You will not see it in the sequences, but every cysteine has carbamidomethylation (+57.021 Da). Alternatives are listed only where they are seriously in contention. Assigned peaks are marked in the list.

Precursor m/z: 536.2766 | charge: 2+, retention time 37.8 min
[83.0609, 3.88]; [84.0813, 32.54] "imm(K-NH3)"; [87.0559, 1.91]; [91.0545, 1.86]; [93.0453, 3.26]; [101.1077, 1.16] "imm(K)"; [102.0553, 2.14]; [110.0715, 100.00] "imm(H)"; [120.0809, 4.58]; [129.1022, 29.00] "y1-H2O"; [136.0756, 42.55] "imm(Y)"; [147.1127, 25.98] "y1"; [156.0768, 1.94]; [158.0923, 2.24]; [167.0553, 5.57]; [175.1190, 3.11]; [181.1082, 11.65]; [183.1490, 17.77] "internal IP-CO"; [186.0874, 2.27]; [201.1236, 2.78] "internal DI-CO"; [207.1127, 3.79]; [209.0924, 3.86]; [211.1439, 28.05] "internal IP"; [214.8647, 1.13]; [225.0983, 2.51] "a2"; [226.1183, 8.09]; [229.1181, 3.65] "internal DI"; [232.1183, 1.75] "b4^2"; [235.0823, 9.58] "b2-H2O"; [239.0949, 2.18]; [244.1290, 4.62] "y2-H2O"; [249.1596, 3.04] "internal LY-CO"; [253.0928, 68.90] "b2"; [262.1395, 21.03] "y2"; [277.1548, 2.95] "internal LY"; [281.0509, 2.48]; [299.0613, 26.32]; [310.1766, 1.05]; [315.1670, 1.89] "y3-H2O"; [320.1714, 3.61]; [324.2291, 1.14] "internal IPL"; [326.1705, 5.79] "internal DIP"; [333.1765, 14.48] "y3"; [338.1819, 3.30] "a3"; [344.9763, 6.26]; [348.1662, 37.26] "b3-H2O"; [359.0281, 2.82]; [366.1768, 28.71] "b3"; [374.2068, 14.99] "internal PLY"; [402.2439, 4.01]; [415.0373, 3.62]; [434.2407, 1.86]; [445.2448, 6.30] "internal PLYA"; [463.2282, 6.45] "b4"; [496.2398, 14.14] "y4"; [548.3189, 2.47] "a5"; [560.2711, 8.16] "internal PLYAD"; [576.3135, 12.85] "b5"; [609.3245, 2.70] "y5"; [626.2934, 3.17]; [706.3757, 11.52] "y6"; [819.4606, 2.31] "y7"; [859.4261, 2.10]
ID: HDIPLYADK
Estimated probability: 99%
Alternatives: none
Modifications: none; Elemental formula: C49H74N12O15; Calculated mass: 1070.5397 Da; Error: -0.9 ppm; Bond coverage: 7 of 8; From protein: Inorganic pyrophosphatase (IPP1, P00817); Protein positions: 31-39; Measured neutral mass: 1070.539 Da

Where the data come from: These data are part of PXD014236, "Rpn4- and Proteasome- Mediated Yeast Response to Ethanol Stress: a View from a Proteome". Taxon: Saccharomyces cerevisiae. Cells lysed by sonication in ProteaseMAX, reduced, alkylated, trypsin digested, desalted on Oasis HLB. Nano LC C18 (120 min gradient) on Q Exactive HF, DDA top 15. The sample: medium: YPD. The protease used was trypsin. MS instrument: Q Exactive HF.